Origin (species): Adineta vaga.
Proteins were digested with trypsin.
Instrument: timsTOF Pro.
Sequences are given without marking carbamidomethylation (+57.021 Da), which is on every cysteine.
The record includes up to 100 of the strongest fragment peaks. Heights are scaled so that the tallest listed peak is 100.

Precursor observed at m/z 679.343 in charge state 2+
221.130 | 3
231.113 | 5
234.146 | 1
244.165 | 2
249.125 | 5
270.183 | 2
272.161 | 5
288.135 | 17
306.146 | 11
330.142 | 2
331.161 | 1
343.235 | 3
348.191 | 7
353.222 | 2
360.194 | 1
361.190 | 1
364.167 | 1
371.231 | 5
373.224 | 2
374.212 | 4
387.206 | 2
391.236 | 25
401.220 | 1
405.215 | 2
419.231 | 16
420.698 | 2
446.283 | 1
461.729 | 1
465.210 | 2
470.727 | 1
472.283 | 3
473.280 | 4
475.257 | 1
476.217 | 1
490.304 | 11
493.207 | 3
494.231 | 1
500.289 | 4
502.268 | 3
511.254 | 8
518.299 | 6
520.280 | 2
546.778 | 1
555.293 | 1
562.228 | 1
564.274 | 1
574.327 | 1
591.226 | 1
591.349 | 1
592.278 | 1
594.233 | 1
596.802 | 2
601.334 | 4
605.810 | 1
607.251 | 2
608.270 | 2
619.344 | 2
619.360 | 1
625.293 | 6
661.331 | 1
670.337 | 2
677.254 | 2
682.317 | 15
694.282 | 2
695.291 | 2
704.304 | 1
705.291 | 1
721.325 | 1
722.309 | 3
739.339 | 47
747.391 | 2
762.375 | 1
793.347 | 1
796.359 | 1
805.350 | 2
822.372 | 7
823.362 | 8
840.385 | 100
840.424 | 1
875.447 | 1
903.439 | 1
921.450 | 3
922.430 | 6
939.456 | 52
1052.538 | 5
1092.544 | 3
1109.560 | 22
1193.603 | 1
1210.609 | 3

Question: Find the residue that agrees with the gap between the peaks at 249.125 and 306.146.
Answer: Gap 57.021: glycine (G), residue mass 57.021.

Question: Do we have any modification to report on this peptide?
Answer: No, none.

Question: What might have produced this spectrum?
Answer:
* FTGLVTGGNYNSK 99%

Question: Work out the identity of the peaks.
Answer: y2 234.146 | y3 348.191 | y4 511.254 | y5 625.293 | y6 682.317 | y7 739.339 | y8 840.385 | y8^2 420.698 | y9 939.456 | y10 1052.538 | y11 1109.560 | y12 1210.609 | y12^2 605.810 | b2 249.125 | b3 306.146 | b4 419.231 | b5 518.299 | b6 619.344 | y3-17 331.161 | y4-17 494.231 | y5-17 608.270 | y7-18 721.325 | y7-17 722.309 | y8-18 822.372 | y8-17 823.362 | y9-18 921.450 | y9-17 922.430 | y11-17 1092.544 | y11-17^2 546.778 | y12-18^2 596.802 | b2-18 231.113 | b3-18 288.135 | b4-18 401.220 | b5-18 500.289 | b6-18 601.334 | a2 221.130 | a4 391.236 | a5 490.304 | a6 591.349 | p-18^2 670.337 | internal GLV 270.183 | internal TGL 272.161 | internal TGGN 330.142 | internal TGLV 371.231

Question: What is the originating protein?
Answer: Cathepsin B-like cysteine proteinase (XAT740_LOCUS57542, A0A816FR37, Adineta ricciae), residues 171 to 183 (other genes whose proteins hold it: 3).

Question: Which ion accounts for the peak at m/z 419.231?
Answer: Assignment for m/z 419.231: b4, i.e. the first 4 residues (FTGL), charge 1+.

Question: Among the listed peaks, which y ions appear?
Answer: y2, y3, y4, y5, y6, y7, y8, y9, y10, y11 and y12.

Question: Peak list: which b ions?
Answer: b2, b3, b4, b5 and b6.